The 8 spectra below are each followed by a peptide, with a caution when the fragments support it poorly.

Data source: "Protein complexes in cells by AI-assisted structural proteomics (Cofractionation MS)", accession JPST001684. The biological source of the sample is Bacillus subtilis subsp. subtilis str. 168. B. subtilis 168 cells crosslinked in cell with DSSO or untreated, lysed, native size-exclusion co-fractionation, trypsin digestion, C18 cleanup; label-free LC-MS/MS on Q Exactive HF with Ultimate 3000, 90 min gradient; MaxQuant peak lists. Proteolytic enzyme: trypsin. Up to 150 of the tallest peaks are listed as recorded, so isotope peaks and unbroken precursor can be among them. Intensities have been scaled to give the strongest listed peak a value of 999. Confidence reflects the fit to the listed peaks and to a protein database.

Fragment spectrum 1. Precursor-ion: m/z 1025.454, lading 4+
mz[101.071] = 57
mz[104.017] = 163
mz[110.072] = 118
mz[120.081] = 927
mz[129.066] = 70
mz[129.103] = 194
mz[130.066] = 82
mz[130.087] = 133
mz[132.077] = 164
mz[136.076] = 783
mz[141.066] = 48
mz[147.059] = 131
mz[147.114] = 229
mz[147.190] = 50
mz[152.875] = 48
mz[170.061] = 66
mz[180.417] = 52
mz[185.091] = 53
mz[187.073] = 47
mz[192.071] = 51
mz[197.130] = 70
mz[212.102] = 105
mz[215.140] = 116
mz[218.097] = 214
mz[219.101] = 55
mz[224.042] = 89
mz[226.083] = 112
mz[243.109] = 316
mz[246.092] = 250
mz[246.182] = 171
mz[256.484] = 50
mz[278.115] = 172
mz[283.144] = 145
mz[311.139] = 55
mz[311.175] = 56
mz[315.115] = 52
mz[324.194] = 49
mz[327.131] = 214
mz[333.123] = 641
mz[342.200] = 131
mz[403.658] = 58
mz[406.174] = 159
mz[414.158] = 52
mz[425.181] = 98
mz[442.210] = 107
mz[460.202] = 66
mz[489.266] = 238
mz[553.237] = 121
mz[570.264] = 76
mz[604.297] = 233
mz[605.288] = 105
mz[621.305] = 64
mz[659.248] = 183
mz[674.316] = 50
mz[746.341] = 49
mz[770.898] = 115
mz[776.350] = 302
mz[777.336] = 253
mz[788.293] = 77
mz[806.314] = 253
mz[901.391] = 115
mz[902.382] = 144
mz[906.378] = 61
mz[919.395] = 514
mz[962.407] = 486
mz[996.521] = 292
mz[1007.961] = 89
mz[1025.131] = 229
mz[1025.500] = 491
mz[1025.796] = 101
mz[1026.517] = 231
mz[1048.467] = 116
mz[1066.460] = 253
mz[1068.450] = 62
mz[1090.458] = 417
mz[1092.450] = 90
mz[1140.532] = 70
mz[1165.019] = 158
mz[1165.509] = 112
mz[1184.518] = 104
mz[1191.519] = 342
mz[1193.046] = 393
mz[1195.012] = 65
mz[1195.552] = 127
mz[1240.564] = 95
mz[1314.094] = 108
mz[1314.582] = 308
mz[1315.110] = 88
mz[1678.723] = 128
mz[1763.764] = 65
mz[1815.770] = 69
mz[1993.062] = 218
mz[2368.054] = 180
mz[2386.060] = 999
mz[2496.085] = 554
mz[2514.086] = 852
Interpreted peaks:
- immonium Q, 101.07
- immonium H, 110.07
- immonium F, 120.08
- GA internal, 129.07
- y1-H2O, 129.10
- y1-NH3, 130.09
- immonium Y, 136.08
- a1, 147.06
- y1, 147.11
- SP internal, 185.09
- EG internal, 187.07
- LT-H2O internal, 197.13
- PN internal, 212.10
- LT internal, 215.14
- a2, 218.10
- a2 isotope, 219.10
- NQ internal, 243.11
- b2, 246.09
- y2, 246.18
- YN internal, 278.12
- FY-CO internal, 283.14
- FY internal, 311.14
- b3-H2O, 315.12
- PND internal, 327.13
- b3, 333.12
- YNQ internal, 406.17
- FYN internal, 425.18
- y4, 489.27
- y5, 604.30
- b6, 659.25
- y7, 776.35
- b7-H2O, 788.29
- b7, 806.31
- b8-H2O, 901.39
- b8-NH3, 902.38
- b8, 919.40
- y9, 962.41
- b9-H2O, 1048.47
- b9, 1066.46
- y11, 1090.46
- y24++, 1165.02
- y25-H2O++, 1184.52
- y12, 1191.52
- y27++, 1314.58
- y17, 1678.72
- y18, 1815.77
- y25-H2O, 2368.05
- y25, 2386.06
Candidate: C[+71.0371]ASPNDFIFYNQLEGGNGSVVHSGDN[+0.9840]LTGAGEGDDENVK (prob. 60%); C[+71.0371]ASPNDFIFYNQLEGGN[+0.9840]GSVVHSGDNLTGAGEGDDENVK (prob. 15%); C[+71.0371]ASPNDFIFYNQLEGGNGSVVHSGDNLTGAGEGDDENVK at M+1 (prob. 5%)

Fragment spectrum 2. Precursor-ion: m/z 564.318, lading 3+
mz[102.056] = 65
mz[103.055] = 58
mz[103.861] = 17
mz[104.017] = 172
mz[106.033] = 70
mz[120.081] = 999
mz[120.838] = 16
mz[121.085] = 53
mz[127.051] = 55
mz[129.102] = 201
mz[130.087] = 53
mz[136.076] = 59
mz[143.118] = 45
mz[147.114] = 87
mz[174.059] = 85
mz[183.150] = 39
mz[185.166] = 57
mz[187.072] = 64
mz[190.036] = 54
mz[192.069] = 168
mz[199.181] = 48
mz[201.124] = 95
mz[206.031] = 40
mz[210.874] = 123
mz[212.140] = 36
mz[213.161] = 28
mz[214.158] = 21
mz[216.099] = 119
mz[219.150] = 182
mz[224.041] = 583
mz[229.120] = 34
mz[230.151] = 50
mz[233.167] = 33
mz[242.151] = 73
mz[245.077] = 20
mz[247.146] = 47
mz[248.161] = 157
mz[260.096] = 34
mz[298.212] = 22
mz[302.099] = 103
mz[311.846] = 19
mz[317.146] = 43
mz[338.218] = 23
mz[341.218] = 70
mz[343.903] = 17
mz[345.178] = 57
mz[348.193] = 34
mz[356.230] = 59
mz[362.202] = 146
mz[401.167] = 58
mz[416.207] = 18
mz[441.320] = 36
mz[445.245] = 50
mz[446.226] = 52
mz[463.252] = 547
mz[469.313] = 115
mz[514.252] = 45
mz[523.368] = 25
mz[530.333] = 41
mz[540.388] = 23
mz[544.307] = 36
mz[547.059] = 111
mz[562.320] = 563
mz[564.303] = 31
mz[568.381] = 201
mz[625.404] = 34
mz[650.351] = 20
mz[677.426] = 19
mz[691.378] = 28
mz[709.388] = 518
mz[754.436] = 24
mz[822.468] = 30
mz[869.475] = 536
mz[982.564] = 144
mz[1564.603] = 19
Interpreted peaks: no assignments
Candidate: no peptide assigned

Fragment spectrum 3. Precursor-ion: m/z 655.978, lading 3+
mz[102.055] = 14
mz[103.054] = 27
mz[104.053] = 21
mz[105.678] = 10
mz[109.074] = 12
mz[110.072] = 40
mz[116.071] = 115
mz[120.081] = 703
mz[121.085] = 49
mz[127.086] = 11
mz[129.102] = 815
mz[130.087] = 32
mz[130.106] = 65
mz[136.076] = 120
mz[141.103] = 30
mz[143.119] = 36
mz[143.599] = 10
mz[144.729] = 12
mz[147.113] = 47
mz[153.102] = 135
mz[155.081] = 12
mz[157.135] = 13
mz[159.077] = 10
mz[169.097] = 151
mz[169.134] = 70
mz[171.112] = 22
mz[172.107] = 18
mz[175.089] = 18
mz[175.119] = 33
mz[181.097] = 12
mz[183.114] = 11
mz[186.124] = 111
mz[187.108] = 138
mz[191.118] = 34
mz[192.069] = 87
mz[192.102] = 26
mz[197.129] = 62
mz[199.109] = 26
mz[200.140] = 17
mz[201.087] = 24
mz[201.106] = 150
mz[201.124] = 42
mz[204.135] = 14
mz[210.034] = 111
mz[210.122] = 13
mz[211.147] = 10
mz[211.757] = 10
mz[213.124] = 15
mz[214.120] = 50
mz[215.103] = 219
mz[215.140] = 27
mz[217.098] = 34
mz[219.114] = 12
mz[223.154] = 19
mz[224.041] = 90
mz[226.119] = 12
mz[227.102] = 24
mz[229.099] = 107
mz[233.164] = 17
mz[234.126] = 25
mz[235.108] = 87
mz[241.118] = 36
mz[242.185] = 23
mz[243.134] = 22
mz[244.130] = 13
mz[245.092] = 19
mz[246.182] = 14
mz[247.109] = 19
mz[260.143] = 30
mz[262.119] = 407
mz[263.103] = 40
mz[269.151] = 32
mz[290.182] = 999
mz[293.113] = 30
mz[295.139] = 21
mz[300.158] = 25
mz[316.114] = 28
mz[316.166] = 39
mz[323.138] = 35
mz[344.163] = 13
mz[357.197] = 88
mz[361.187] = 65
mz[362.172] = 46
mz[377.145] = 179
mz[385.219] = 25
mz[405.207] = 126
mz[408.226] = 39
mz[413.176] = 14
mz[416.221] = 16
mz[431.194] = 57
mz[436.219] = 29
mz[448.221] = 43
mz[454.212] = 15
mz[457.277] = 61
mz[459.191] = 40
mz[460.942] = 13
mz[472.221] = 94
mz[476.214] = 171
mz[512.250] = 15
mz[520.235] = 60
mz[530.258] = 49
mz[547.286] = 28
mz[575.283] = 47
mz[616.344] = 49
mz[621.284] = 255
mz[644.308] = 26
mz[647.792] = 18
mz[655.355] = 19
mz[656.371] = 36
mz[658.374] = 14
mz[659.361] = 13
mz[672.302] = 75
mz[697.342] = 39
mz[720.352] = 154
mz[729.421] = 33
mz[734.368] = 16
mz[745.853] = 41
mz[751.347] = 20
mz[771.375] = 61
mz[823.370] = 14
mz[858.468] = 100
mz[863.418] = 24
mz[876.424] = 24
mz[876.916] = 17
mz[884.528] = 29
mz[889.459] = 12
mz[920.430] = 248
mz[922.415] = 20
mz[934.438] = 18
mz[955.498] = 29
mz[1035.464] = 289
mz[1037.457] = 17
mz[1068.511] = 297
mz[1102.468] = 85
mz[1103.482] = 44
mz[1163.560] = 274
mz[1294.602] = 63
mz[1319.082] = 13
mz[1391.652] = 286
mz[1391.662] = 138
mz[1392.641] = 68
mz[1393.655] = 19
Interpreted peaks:
- immonium M, 104.05
- immonium F, 120.08
- immonium F isotope, 121.09
- VP-CO internal, 169.13
- y1-NH3, 172.11
- VT-H2O internal, 183.11
- NV-CO internal, 186.12
- a2, 187.11
- VP internal, 197.13
- GE[Methyl] internal, 201.09
- PM-CO internal, 201.11
- VT internal, 201.12
- NV internal, 214.12
- b2, 215.10
- E[Methyl]V-CO internal, 215.14
- PM internal, 229.10
- FN-CO internal, 234.13
- DF-CO internal, 235.11
- E[Methyl]V internal, 243.13
- KD internal, 244.13
- MK internal, 260.14
- FN internal, 262.12
- DF internal, 263.10
- y2, 290.18
- GE[Methyl]V internal, 300.16
- DGE[Methyl] internal, 316.11
- b3-H2O, 344.16
- PMK internal, 357.20
- FNV internal, 361.19
- b3, 362.17
- DFN internal, 377.15
- y3, 405.21
- a4, 448.22
- b4-NH3, 459.19
- PMKD internal, 472.22
- b4, 476.21
- y4, 520.24
- a5, 547.29
- b5, 575.28
- y5, 621.28
- y11++, 647.79
- PMKDGE[Methyl] internal, 672.30
- y6, 720.35
- y13++, 745.85
- y7, 863.42
- y15++, 876.42
- y8, 920.43
- y9, 1035.46
- y10, 1163.56
- y11, 1294.60
- y12, 1391.65
Candidate: VDFNVPMKDGE[Methyl]VTDDTR[Methyl] (prob. 80%); VDFNVPMKDGE[Methyl]VTDD[Methyl]TR (prob. 10%)
The site of the modification is ambiguous.

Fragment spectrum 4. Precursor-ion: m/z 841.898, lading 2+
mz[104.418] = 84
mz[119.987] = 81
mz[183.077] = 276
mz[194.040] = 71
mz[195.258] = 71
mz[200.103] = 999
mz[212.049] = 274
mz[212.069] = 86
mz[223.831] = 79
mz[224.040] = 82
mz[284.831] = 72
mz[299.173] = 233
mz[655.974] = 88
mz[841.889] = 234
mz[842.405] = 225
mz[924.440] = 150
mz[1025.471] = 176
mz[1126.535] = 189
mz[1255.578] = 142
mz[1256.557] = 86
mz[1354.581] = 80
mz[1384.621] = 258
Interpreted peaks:
- b2-NH3, 183.08
- b2, 200.10
- b3, 299.17
- y7, 924.44
- y9, 1126.54
- y10, 1255.58
- y11, 1384.62
Candidate: AQVEETTSE[Methyl]FDREK (prob. 10%); AQVEETTSEFDRE[Methyl]K (prob. 10%); AQVEETTSEFDR[Methyl]EK (prob. 10%); AQVEETTSEFD[Methyl]REK (prob. 5%)
The site of the modification is ambiguous.

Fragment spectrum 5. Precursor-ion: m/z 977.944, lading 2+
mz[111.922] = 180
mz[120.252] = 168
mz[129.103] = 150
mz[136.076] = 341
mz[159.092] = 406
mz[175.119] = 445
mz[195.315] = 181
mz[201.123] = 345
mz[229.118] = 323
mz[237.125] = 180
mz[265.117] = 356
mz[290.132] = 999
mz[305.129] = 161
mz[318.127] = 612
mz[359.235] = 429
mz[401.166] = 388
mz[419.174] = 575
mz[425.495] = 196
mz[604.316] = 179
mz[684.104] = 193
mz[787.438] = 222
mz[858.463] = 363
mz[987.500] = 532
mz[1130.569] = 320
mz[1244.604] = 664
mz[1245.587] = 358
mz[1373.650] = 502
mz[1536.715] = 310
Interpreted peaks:
- immonium Y, 136.08
- immonium W, 159.09
- y1, 175.12
- TY-CO internal, 237.13
- TY internal, 265.12
- a2, 290.13
- b2, 318.13
- y3, 359.24
- b3-H2O, 401.17
- b3, 419.17
- y7, 787.44
- y8, 858.46
- y9, 987.50
- y10, 1130.57
- y11, 1244.60
- y12, 1373.65
- y13, 1536.72
Candidate: MWTYENE[Methyl]EAAIEDALR (prob. 85%)

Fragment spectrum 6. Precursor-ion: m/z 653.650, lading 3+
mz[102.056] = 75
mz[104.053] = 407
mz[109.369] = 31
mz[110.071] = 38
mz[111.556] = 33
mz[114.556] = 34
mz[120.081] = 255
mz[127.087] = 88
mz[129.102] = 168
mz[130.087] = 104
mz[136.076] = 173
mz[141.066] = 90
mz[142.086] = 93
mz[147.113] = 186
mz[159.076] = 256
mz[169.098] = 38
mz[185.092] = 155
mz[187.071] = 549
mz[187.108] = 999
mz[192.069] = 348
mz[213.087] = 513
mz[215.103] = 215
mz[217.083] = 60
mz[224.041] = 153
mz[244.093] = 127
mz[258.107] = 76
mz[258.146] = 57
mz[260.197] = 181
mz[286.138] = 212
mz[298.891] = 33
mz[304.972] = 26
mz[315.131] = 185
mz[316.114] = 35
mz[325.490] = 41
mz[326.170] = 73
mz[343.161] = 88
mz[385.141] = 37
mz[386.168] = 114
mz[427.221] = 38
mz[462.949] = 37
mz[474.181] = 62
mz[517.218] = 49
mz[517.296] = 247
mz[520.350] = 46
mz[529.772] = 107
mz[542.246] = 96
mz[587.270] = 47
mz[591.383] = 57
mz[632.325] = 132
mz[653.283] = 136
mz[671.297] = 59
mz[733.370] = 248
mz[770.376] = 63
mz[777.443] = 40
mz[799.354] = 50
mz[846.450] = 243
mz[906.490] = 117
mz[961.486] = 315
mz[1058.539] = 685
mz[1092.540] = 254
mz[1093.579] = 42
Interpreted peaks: no assignments
Candidate: not identified

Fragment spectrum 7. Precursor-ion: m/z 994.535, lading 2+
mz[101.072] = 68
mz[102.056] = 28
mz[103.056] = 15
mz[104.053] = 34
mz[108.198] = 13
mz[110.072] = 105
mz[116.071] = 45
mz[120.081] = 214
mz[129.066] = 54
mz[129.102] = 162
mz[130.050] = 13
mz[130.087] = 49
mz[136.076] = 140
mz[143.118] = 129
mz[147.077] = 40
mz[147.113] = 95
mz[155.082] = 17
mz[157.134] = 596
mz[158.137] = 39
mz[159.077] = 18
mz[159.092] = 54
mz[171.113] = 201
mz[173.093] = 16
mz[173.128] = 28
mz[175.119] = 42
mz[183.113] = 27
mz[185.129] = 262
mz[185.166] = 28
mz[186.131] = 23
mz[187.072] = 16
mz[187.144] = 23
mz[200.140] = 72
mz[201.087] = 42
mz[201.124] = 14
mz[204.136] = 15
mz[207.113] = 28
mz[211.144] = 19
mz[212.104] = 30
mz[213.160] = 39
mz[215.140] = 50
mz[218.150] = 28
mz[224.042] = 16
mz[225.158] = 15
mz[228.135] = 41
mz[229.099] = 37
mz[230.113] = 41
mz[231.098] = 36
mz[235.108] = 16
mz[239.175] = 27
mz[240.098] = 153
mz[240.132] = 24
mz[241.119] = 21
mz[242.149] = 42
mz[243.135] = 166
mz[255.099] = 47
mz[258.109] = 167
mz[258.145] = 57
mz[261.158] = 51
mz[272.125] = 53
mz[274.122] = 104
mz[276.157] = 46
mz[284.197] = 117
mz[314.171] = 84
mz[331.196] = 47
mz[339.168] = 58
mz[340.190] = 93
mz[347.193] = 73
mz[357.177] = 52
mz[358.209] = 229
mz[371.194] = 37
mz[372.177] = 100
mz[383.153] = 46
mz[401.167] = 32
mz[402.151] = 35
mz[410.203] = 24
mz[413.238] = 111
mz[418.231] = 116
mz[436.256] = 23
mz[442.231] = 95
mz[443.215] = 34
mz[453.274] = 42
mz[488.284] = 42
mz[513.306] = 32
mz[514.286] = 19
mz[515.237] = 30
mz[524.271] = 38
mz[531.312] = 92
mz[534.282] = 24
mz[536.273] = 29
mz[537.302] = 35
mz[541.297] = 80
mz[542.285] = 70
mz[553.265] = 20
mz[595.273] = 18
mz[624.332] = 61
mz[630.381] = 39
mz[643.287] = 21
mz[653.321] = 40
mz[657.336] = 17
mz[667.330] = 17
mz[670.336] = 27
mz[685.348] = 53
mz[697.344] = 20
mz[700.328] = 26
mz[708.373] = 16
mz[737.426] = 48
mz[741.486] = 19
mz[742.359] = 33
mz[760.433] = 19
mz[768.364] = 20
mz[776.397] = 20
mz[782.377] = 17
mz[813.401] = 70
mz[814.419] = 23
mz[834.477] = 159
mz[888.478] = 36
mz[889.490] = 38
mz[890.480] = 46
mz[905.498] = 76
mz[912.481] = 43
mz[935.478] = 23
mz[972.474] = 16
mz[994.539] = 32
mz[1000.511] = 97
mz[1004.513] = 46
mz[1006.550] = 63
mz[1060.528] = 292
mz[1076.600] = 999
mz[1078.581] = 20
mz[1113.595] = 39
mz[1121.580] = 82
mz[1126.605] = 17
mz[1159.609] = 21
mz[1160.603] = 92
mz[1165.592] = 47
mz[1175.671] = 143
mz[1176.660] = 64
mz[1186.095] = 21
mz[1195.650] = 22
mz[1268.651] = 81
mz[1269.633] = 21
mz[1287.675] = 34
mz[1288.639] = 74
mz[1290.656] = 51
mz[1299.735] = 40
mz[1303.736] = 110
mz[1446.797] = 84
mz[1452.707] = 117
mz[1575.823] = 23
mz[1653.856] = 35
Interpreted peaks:
- immonium Q, 101.07
- immonium E, 102.06
- immonium F, 120.08
- y1-H2O, 129.10
- y1-NH3, 130.09
- a2, 143.12
- y1, 147.11
- b2, 171.11
- y2-H2O, 200.14
- y2-NH3, 201.12
- y2, 218.15
- b3, 284.20
- VPE[Methyl] internal, 340.19
- E[Methyl]QV internal, 371.19
- LEE internal, 372.18
- EE[Methyl]Q internal, 401.17
- EEE[Methyl] internal, 402.15
- b4, 413.24
- y4, 436.26
- PE[Methyl]VL internal, 453.27
- a5, 514.29
- LEEE[Methyl] internal, 515.24
- b5-H2O, 524.27
- y5, 537.30
- b5, 542.29
- y6, 624.33
- b6-H2O, 667.33
- b6, 685.35
- y7, 737.43
- b7, 813.40
- b8, 912.48
- parent++, 994.54
- y10, 1076.60
- y11, 1175.67
- y12, 1303.74
- y13, 1446.80
- y14, 1575.82
Candidate: AVLEEE[Methyl]QVPE[Methyl]VLSTFAAK (prob. 90%)

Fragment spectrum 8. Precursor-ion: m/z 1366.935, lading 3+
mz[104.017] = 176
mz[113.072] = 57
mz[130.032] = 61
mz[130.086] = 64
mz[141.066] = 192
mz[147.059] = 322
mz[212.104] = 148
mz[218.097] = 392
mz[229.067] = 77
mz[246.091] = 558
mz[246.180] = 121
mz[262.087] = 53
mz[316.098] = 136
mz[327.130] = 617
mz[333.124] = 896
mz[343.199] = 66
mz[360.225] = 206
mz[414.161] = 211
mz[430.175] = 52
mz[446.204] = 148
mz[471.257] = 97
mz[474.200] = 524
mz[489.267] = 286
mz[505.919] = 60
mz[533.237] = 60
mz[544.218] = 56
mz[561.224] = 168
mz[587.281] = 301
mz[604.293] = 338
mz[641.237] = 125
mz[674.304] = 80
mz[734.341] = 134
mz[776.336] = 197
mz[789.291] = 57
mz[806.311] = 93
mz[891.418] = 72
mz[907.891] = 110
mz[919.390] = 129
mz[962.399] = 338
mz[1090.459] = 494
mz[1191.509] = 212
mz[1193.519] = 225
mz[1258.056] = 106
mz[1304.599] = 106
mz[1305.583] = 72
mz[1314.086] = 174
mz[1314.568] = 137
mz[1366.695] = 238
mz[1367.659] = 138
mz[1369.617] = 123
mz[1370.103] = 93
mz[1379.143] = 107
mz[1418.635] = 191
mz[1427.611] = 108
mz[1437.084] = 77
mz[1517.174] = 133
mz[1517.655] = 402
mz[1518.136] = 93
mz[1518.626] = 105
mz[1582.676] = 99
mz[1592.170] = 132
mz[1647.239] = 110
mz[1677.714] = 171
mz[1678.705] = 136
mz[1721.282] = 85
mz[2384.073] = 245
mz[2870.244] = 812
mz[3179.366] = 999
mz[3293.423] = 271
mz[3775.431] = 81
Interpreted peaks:
- y1-NH3, 130.09
- a1, 147.06
- PN internal, 212.10
- a2, 218.10
- b2, 246.09
- y2, 246.18
- PND internal, 327.13
- b3, 333.12
- y3-NH3, 343.20
- y3, 360.23
- SPND internal, 414.16
- b4, 430.18
- y4-H2O, 471.26
- PNDF internal, 474.20
- y4, 489.27
- b5, 544.22
- PNDFI internal, 587.28
- y5, 604.29
- b6-H2O, 641.24
- y7, 776.34
- b7-NH3, 789.29
- b7, 806.31
- y18++, 907.89
- b8, 919.39
- y9, 962.40
- y11, 1090.46
- y12, 1191.51
- y25++, 1193.52
- y26++, 1258.06
- y13, 1304.60
- y27-H2O++, 1305.58
- y27++, 1314.57
- y28-H2O++, 1369.62
- y14, 1418.64
- y30++, 1517.17
- y32++, 1647.24
- y17, 1677.71
- y17 isotope, 1678.71
- y29, 2870.24
- y32, 3293.42
Candidate: C[+71.0371]ASPNDFIFYNQLEGGN[+0.9840]GSVVHSGDNLTGAGEGDDENVK (prob. 80%)